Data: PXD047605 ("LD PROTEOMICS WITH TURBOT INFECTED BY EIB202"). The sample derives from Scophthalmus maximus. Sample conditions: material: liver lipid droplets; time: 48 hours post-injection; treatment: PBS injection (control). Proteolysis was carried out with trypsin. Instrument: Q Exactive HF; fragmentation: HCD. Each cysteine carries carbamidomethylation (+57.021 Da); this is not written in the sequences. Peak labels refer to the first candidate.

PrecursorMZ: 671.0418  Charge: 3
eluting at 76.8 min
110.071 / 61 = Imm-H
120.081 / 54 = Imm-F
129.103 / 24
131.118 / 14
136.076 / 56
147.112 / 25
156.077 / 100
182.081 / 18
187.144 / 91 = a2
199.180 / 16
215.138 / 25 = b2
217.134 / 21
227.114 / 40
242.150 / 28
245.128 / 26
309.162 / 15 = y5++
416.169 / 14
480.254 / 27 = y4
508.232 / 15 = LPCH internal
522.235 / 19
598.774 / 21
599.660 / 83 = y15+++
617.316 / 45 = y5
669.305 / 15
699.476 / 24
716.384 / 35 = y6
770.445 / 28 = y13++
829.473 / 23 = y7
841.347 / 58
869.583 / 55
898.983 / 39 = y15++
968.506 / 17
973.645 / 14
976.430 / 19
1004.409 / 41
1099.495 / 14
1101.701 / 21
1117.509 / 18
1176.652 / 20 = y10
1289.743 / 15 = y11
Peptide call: TLPCHIISFLIVHTFGR (confidence 90%)
Modifications: only the fixed ones | Chemical formula: C94H147N25O22S | Calculated monoisotopic mass: 2010.0873 Da | Mass error: +8.1 ppm | Share of listed intensity explained: 44% | Backbone bonds with an ion: 8 of 16 | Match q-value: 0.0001 | Order taken from the database: T1-L2, P3-C4, H5-I6, S8-L10, T14-R17